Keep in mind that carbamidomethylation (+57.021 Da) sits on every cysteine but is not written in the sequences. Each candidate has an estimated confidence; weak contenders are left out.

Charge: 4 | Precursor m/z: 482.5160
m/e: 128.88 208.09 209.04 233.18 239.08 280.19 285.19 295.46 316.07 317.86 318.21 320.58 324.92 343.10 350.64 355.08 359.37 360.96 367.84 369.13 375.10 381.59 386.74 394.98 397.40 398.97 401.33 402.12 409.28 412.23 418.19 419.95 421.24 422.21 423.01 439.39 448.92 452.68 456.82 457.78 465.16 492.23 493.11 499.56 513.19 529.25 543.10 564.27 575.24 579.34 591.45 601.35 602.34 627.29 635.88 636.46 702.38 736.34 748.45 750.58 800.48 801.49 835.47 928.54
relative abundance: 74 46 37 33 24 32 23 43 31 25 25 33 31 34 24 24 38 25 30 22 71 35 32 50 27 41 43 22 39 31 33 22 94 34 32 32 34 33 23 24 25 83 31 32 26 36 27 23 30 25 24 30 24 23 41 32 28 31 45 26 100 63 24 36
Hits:
- QPAAAAM[Oxidation]LTQKPSNINKK, 90%
Modifications: oxidation on M7 | Elemental formula: C82H143N25O26S | Explained intensity: 17% | Backbone bonds with an ion: 6 of 17 | Protein: Uncharacterized protein (Tery_4593, Q10W05)
Assignments: 386.74 -> y10 3+ | 439.39 -> b5 | 529.25 -> y9 2+ | 564.27 -> b11 2+ | 579.34 -> y10 2+ | 635.88 -> y11 2+ | 800.48 -> y7 | 801.49 -> y7 iso1 | 928.54 -> y8

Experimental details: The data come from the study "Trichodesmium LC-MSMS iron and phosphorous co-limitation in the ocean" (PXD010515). Source organism: Trichodesmium erythraeum IMS101. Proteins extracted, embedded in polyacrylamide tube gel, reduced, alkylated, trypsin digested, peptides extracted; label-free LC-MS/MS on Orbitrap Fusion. Experimental condition: strain: IMS101. The peptides result from digestion with trypsin. The instrument in this experiment was Orbitrap Fusion. Fragment masses are of low resolution, good to about 0.5 m/z.